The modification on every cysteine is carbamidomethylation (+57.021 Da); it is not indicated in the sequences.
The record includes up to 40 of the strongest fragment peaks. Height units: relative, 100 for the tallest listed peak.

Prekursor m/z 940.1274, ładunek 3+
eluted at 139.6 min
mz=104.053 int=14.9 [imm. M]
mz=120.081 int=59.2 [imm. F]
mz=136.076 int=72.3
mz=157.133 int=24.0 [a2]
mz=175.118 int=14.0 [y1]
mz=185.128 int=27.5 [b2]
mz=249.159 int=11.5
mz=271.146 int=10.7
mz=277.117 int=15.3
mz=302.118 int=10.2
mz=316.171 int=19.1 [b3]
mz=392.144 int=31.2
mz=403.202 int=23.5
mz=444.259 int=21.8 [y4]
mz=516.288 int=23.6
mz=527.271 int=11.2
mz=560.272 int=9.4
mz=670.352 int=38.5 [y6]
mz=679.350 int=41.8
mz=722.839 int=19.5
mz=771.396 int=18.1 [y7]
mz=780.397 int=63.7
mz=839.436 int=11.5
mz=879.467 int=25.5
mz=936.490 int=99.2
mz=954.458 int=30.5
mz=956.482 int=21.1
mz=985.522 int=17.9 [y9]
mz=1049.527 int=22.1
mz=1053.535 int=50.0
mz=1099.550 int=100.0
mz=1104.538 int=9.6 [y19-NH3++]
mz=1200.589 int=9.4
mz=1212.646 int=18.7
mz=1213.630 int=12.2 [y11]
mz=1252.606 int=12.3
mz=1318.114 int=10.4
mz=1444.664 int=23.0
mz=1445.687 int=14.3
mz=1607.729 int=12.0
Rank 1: ALMFMQWGQFLDHDITLTPEPATR, 90%
Source protein: Myeloperoxidase (Mpo, P11247); Residues: 223-246; Organism: Mus musculus; Stretches of unproven order: A1-L2, F4-H13, D14-I15, T16-L17, P19-E20, P21-T23

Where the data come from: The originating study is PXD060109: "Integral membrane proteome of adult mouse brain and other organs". Sample from Mus musculus. Sample conditions: genotype: wild type; material: spleen; extract: integral membrane fraction (carbonate-extracted); time: adult. The protease used was trypsin.